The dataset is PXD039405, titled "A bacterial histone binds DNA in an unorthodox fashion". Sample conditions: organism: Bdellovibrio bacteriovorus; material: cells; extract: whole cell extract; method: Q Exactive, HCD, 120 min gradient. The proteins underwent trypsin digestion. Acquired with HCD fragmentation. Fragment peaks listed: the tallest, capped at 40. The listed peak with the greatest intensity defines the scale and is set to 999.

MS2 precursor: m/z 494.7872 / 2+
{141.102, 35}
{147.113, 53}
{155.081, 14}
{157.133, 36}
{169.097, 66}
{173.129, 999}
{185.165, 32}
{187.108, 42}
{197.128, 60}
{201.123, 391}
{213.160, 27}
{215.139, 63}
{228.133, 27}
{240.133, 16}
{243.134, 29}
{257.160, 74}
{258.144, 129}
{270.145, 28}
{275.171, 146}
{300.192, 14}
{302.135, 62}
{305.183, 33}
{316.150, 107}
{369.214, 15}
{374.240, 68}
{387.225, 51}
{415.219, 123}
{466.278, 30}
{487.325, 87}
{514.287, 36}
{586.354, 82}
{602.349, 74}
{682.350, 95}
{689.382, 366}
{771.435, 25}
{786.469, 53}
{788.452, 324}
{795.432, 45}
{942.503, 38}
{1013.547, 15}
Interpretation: SLVSDLVQK
Conf.: 0.99
Mods: none
Formula: C43H77N11O15
Monoisotopic mass: 987.5601 Da
Share of listed intensity explained: 82%
Ion assignments:
{141.102, 35} = n/a
{147.113, 53} = y1
{155.081, 14} = n/a
{157.133, 36} = n/a
{169.097, 66} = int. VS-H2O
{173.129, 999} = a2
{185.165, 32} = int. LV-CO
{187.108, 42} = int. VS
{197.128, 60} = n/a
{201.123, 391} = b2
{213.160, 27} = int. LV
{215.139, 63} = n/a
{228.133, 27} = int. VQ
{240.133, 16} = n/a
{243.134, 29} = n/a
{257.160, 74} = y2-H2O
{258.144, 129} = y2-NH3
{270.145, 28} = n/a
{275.171, 146} = y2
{300.192, 14} = b3
{302.135, 62} = int. VSD
{305.183, 33} = n/a
{316.150, 107} = int. SDL
{369.214, 15} = b4-H2O
{374.240, 68} = y3
{387.225, 51} = b4
{415.219, 123} = int. LVSD
{466.278, 30} = n/a
{487.325, 87} = y4
{514.287, 36} = n/a
{586.354, 82} = n/a
{602.349, 74} = y5
{682.350, 95} = n/a
{689.382, 366} = y6
{771.435, 25} = n/a
{786.469, 53} = n/a
{788.452, 324} = y7
{795.432, 45} = n/a
{942.503, 38} = n/a
{1013.547, 15} = n/a